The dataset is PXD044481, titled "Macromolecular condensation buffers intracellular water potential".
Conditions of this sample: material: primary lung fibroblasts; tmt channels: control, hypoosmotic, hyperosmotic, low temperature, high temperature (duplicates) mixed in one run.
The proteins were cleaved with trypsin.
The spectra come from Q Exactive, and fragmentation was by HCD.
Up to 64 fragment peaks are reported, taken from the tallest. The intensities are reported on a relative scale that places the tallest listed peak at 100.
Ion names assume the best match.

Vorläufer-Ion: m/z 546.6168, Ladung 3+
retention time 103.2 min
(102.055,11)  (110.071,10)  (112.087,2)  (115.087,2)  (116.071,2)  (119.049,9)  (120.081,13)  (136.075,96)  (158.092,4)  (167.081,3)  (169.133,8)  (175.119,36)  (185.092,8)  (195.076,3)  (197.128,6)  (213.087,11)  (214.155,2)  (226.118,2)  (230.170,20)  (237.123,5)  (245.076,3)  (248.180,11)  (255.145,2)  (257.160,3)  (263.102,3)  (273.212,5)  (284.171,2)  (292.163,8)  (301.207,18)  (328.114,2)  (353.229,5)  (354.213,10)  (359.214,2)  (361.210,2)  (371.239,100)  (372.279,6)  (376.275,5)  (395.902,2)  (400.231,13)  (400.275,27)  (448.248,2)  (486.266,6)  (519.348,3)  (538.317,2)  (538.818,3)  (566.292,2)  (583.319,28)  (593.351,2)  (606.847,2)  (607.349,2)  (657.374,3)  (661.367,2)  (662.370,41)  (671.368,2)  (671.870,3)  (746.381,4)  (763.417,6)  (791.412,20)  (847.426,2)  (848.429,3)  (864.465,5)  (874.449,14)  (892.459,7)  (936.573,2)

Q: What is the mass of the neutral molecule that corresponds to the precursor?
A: Subtract 1.00728 from the m/z and multiply the result by 3: 1636.829 Da.

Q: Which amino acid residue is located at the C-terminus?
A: Arginine [R].

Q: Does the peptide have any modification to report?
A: Modified: yes (a TMT 6/10/11-plex tag on the N-terminus).

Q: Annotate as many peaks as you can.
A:
102.06,imm E
112.09,imm R-NH3
120.08,imm F
136.08,imm Y
158.09,y1-NH3+
169.13,PV-CO internal
175.12,y1+
185.09,PD-CO internal
197.13,PV internal
213.09,PD internal
230.17,cleaved tag
245.08,DE internal
257.16,y2-NH3+
263.10,FD internal
273.21,a1+
292.16,y5++
301.21,b1+
353.23,y3-H2O+
354.21,y3-NH3+
371.24,y3+
372.28,a2+
400.28,b2+
486.27,y4+
519.35,a3+
566.29,y5-NH3+
583.32,y5+
662.37,b4+
746.38,y6+
763.42,a5+
791.41,b5+
847.43,y7+
864.47,a6+
874.45,b6-H2O+
892.46,b6+

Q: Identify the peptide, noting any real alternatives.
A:
1. [+229.1629]-AVFDETYPDPVR: 0.99

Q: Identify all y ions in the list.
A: y1, y3, y4, y5, y6 and y7.